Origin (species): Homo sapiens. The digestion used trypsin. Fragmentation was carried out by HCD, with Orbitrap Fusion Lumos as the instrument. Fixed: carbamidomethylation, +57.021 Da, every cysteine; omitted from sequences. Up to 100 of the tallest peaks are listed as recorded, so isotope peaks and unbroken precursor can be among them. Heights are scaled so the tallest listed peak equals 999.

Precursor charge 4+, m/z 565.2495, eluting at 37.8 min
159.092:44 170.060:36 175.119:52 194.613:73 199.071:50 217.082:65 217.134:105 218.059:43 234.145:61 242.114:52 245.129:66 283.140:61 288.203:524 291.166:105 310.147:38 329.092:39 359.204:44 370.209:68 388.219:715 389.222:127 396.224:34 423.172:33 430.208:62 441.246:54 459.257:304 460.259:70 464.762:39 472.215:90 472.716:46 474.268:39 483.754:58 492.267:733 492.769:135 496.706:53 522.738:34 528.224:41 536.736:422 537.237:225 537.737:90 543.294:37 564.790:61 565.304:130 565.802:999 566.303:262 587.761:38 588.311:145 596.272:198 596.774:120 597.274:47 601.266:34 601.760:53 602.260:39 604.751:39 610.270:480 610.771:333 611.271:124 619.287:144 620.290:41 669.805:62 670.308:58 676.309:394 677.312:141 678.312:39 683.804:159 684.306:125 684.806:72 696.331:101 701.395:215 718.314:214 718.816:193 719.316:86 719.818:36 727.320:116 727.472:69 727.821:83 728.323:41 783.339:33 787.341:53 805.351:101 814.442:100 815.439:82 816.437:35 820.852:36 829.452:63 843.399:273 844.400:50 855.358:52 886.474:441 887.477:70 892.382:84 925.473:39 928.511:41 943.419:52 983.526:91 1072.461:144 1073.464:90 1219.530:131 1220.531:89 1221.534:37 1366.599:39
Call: INHCRFDEFFSEGCAPGSK (prob. 0.99)
Mods: only the fixed ones
Chemical formula: C97H140N28O31S2
Theoretical neutral mass: 2256.9681 Da
Mass error: +0.4 ppm
Matched intensity: 51%
Bond coverage: 11 of 18
Source protein: Serotransferrin (TF, P02787)
Measured neutral mass: 2256.969 Da
Order taken from the database: I1-D7, S18-K19
Peaks accounted for: 194.613: y4(2+), 199.071: internal-SE-H2O, 217.082: internal-SE, 218.059: internal-GC, 234.145: y2, 242.114: internal-PGS, 291.166: y3, 310.147: y6(2+), 370.209: y4-H2O, 388.219: y4, 389.222: y4 M+1, 441.246: y5-H2O, 459.257: y5, 460.259: y5 M+1, 472.215: b7(2+), 472.716: b7(2+) M+1, 528.224: b12(3+), 536.736: b8(2+), 537.237: b8(2+) M+1, 537.737: b8(2+) M+2, 601.266: internal-HCRF, 601.760: b9-NH3(2+), 602.260: b9-NH3(2+) M+1, 610.270: b9(2+), 610.771: b9(2+) M+1, 611.271: b9(2+) M+2, 619.287: y6, 620.290: y6 M+1, 676.309: y7, 677.312: y7 M+1, 678.312: y7 M+2, 683.804: b10(2+), 684.306: b10(2+) M+1, 684.806: b10(2+) M+2, 718.314: b11-H2O(2+), 718.816: b11-H2O(2+) M+1, 719.316: b11-H2O(2+) M+2, 719.818: b11-H2O(2+) M+3, 727.320: b11(2+), 727.821: b11(2+) M+1, 728.323: b11(2+) M+2, 787.341: y8-H2O, 805.351: y8, 892.382: y9, 943.419: b7, 1072.461: b8, 1073.464: b8 M+1, 1219.530: b9, 1220.531: b9 M+1, 1221.534: b9 M+2, 1366.599: b10
Likely also present: FPGQLNADLR/2 at m/z 565.80, with 175.119: y1, 245.129: b2, 288.203: y2, 430.208: b4, 474.268: y4, 543.294: b5, 588.311: y5, 701.395: y6, 829.452: y7, 843.399: b8, 886.474: y8, 983.526: y9